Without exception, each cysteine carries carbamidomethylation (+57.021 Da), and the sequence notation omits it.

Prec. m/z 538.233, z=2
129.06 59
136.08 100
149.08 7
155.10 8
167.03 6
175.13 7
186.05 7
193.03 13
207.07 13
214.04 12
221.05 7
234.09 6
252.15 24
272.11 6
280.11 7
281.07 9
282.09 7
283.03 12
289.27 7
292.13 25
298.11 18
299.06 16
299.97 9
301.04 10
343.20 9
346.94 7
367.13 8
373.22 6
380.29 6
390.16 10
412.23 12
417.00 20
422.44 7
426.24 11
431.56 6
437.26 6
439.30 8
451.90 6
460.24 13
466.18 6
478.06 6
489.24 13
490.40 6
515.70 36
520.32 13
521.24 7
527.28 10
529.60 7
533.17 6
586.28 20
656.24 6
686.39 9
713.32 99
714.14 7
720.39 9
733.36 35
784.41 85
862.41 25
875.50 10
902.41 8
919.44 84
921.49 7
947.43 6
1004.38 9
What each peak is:
b2 129.06
imm(Y) 136.08
y1 155.10
y2-18 234.09
y2 252.15
b3 292.13
y3 412.23
y4 527.28
y5 656.24
y6 713.32
y6+i 714.14
y7 784.41
b9 921.49
y8 947.43
y9 1004.38
Interpretation: AGYAGEDCPK(+8.01)
Certainty: high
Also possible: -
Formula: C38[13C]6H66N10[15N]2O17S
Theoretical neutral mass: 1074.4532 Da
Explained intensity: 44%

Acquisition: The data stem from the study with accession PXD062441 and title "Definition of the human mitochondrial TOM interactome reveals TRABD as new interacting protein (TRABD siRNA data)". The sample was obtained from Homo sapiens. The study maps the human mitochondrial TOM complex interactome and identifies TRABD as a new interactor. In this dataset, HEK293 cells were treated with TRABD siRNA or non-targeting siRNA, SILAC labelled, and lysates were mixed to measure the effect of TRABD knockdown on the cellular proteome, in four biological replicates with a label switch. The sample: strain: HEK293 Flp-In T-REx; material: whole cell lysate; medium: SILAC DMEM high glucose with 10% dialyzed FBS; time: 72 h after siRNA transfection; silac mix: TRABD siRNA versus non-targeting siRNA. The peptides result from digestion with trypsin. Instrument: Orbitrap Ascend (fragmentation by HCD). Fragment masses are of low resolution, good to about 0.5 m/z.